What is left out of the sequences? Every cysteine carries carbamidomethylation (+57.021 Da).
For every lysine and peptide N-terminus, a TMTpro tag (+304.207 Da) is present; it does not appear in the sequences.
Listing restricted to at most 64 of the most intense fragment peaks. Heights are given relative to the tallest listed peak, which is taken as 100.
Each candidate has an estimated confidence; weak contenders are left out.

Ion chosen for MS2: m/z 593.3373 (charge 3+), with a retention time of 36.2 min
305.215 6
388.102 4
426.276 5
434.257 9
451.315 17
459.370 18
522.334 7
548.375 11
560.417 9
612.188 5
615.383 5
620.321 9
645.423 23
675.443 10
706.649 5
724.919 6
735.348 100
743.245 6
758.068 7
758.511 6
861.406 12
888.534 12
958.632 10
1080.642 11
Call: EGEDERLPPK [0.99]
Mods: only the fixed ones | Elemental formula: C65[13C]14H130N16[15N]4O25 | Calculated monoisotopic mass: 1776.9867 Da | Source protein: CXADR-like membrane protein (CLMP, Q9H6B4) | Species: Homo sapiens | Measured neutral mass: 1776.990 Da
Peak labels:
305.215	intact tag
434.257	b(1)
451.315	y(1)
522.334	y(6)^2
548.375	y(2)
620.321	b(3)
645.423	y(3)
735.348	b(4)
758.511	y(4)

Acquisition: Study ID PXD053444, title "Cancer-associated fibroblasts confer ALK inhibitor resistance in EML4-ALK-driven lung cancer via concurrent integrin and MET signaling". The biological material was derived from Homo sapiens. Sample conditions: run type: fraction series; extract: whole proteome (no phospho-enrichment); tmt channels: vehicle (DMSO) or ALK inhibitor (AL1), monoculture or coculture with fibroblasts, 4 replicates each; fraction: 05. Digested with trypsin. Note that the instrument was Q Exactive.